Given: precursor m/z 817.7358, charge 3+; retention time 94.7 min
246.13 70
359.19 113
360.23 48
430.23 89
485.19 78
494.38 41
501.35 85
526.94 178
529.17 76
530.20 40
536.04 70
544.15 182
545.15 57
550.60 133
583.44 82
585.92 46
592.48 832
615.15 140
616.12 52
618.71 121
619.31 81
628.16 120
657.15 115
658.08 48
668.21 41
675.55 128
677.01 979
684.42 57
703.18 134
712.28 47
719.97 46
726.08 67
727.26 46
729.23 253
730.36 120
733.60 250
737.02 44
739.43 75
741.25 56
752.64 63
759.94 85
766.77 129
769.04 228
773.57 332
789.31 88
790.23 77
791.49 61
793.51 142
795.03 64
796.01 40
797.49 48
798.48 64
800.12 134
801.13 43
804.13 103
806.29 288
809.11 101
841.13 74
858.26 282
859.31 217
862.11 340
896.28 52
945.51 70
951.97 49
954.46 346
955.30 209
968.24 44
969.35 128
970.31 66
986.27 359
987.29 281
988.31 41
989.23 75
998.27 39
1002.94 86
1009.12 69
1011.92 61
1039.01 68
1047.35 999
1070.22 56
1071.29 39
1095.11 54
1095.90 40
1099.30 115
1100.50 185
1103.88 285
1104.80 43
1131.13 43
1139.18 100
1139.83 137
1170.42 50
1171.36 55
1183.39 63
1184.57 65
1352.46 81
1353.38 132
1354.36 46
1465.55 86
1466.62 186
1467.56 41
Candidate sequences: {"[TMT6plex]-IADQC[Carbamidomethyl]PSS[Phospho]LAIQENANALAR": "likely", "[TMT6plex]-IADQC[Carbamidomethyl]PS[Phospho]SLAIQENANALAR": "long shot"}
Species: Mus musculus
Measured neutral mass: 2450.186 Da
Peak identities (top candidate):
- y2, 246.13
- y3, 359.19
- y4, 430.23
- y5, 544.15
- y6, 615.15
- y7, 729.23
- y8, 858.26
- y9, 986.27
- y10, 1099.30
- y10^2, 550.60
- y11, 1170.42
- b3, 529.17
- b4, 657.15
- b10, 1352.46
- b11, 1465.55
- b11^2, 733.60
- b13^2, 862.11
- b15^2, 954.46
- b17^2, 1047.35
- b18^2, 1103.88
- b19^2, 1139.18
- y7-17, 712.28
- y9-18, 968.24
- y9-17, 969.35
- b6-18, 896.28
- b9-98, 1183.39
- b10-98^2, 628.16
- b11-98^2, 684.42
- a5, 789.31
- b10^2 or y13-98^2, 677.01
- y15-98^2 or y14^2, 769.04
- y5 iso1, 545.15
- y6 iso1, 616.12
- b4 iso1, 658.08
- y7 iso1, 730.36
- y9 iso1, 987.29

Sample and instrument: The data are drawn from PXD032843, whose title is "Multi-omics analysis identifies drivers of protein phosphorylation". The origin of the sample is Mus musculus. The sample: strain: Collaborative Cross strains (mixed in multiplex); material: liver; treatment: fasted 6 hours; extract: Fe-NTA phosphopeptide enrichment; multiplexed samples: male and female mice of 58 Collaborative Cross strains plus pooled reference. Digested with trypsin. Fragmented using CID. Fragment masses are of low resolution, good to about 0.5 m/z.